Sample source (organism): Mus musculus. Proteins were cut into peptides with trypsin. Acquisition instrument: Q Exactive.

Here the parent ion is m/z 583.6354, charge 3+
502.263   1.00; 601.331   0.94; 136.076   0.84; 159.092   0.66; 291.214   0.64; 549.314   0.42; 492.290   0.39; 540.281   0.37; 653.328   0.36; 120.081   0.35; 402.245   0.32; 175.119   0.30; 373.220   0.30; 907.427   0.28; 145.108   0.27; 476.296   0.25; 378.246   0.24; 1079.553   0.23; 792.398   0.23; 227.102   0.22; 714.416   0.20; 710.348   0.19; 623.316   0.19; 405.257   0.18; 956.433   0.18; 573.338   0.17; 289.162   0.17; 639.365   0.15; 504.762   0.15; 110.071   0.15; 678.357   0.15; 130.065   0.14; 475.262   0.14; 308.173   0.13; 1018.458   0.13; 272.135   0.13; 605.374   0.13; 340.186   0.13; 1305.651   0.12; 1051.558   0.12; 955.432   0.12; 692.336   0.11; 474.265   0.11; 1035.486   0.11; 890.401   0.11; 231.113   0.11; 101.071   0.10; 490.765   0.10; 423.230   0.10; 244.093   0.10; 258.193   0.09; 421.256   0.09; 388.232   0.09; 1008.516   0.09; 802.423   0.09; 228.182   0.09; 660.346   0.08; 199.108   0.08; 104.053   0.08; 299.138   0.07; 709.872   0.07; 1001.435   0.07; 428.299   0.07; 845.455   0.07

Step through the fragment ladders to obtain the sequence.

Precursor m/z 583.6354, charge 3+, neutral mass 1747.884 Da.

y ions: C-terminus first, starting mass water plus a proton (19.018):
y1 175.119: +156.101 = R
y2 289.162: +114.043 = N
y3 402.245: +113.083 = L/I
y4 549.314: +147.069 = F
y5 678.357: +129.043 = E
y6 792.398: +114.041 = N
y7 907.427: +115.029 = D
y8 1035.486: +128.059 = Q
Spacing between the final y ion and MH+: 713.41 = residues not identified by this step

For the b series, read from the N-terminus and start from a proton (1.007):
b1 258.193: +257.186 = L/I with the terminal +144.10
b2 373.220: +115.027 = D
b3 502.263: +129.043 = E
b4 601.331: +99.068 = V
b5 714.416: +113.085 = L/I

The peptide matched here is [iTRAQ4plex]-IDEVLQDNEFLNR; its mass is calculated as 1747.886 Da. The steps do not tell L from I, so the letters chosen there are not shown by the ladders.

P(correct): 99%
Fragment ions: 101.071: imm(Q), 120.081: imm(F), 145.108: intact tag, 175.119: y1, 258.193: b1, 272.135: y2-NH3, 289.162: y2, 373.220: b2, 402.245: y3, 474.265: a3, 502.263: b3, 549.314: y4, 573.338: a4, 601.331: b4, 660.346: y5-H2O, 678.357: y5, 714.416: b5, 792.398: y6, 890.401: y7-NH3, 907.427: y7, 1018.458: y8-NH3, 1035.486: y8